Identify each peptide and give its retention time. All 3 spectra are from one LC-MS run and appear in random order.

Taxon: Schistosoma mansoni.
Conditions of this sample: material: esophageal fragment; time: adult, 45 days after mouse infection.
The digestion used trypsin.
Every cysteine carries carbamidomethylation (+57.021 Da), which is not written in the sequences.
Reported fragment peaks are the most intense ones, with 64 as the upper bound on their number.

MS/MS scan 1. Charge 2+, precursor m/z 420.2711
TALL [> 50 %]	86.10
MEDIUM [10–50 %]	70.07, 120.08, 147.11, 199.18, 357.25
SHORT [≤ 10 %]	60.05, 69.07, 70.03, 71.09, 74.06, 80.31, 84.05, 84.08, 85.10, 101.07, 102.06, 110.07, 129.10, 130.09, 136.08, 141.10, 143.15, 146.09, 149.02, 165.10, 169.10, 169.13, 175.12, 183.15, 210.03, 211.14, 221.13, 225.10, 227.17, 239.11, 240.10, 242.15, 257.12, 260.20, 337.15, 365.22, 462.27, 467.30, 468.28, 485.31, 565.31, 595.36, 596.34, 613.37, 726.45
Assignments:
* 70.07 = Imm-P
* 84.05 = Imm-Q-NH3
* 84.08 = Imm-K-NH3
* 86.10 = Imm-L/I
* 101.07 = Imm-Q
* 129.10 = y1-H2O+
* 130.09 = y1-NH3+
* 147.11 = y1+
* 183.15 = int(PL-CO)
* 199.18 = a2+
* 211.14 = int(PL)
* 227.17 = b2+
* 242.15 = int(IQ)
* 257.12 = int(QQ)
* 260.20 = y2+
* 357.25 = y3+
* 467.30 = y4-H2O+
* 468.28 = y4-NH3+
* 485.31 = y4+
* 596.34 = y5-NH3+
* 613.37 = y5+
* 726.45 = y6+
Interpretation: IIQQPLK
Probability: 99%
tR = 27.7 min

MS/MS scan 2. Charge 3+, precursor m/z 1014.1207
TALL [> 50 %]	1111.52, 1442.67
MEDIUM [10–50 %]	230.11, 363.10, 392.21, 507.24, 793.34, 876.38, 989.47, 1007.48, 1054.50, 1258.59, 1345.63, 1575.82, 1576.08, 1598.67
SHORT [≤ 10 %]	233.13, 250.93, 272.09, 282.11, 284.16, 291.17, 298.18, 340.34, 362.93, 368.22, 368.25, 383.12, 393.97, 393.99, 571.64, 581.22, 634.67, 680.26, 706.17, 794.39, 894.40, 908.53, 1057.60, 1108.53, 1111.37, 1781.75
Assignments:
* 230.11 = int(TQ)
* 282.11 = b3-NH3+
* 291.17 = y3+
* 363.10 = int(SCD)
* 392.21 = y4+
* 507.24 = y5+
* 680.26 = b6+
* 793.34 = b7+
* 794.39 = y8+
* 876.38 = b8-H2O+
* 894.40 = b8+
* 989.47 = b9-H2O+
* 1007.48 = b9+
* 1054.50 = y10+
* 1108.53 = b10+
* 1111.52 = y11+
* 1258.59 = y12+
* 1345.63 = y13+
* 1442.67 = y14+
* 1598.67 = b14+
Interpretation: SPNHEDITLTQSCDPSFGPYSTVDTSGK
Probability: 99%
tR = 50.2 min

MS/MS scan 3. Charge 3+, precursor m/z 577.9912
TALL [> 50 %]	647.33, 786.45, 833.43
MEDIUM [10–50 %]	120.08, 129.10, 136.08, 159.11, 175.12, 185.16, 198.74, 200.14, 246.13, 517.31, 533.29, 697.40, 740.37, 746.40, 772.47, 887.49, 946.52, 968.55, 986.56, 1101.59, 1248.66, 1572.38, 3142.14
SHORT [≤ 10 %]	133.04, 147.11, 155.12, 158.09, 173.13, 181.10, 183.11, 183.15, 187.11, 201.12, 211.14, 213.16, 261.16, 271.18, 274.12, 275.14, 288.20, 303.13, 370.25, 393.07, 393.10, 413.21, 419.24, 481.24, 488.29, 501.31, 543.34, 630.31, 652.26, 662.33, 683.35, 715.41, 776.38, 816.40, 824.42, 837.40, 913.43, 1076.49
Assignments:
* 120.08 = Imm-F
* 158.09 = y1-NH3+
* 159.11 = int(SV-CO)
* 173.13 = int(IS-CO)
* 175.12 = y1+
* 183.11 = int(IS-H2O)
* 187.11 = int(SV)
* 201.12 = int(IS)
* 271.18 = y2-NH3+
* 288.20 = y2+
* 370.25 = b4+
* 419.24 = y3+
* 517.31 = b5+
* 533.29 = y4+
* 630.31 = y5-NH3+
* 647.33 = y5+
* 697.40 = b7-H2O+
* 715.41 = b7+
* 746.40 = y6+
* 786.45 = b8+
* 816.40 = y7-NH3+
* 833.43 = y7+
* 946.52 = y8+
* 968.55 = b10-H2O+
* 986.56 = b10+
Interpretation: KGIAFPTAISVNNMIR
Probability: 99%
Another precursor seems to contribute: VICLFDVDGTLTKPR, charge 3, m/z 578.65; its peaks: b2+ 213.16, y4+ 501.31, y7+ 772.47, y8+ 887.49, y10+ 1101.59, y11+ 1248.66
tR = 57.8 min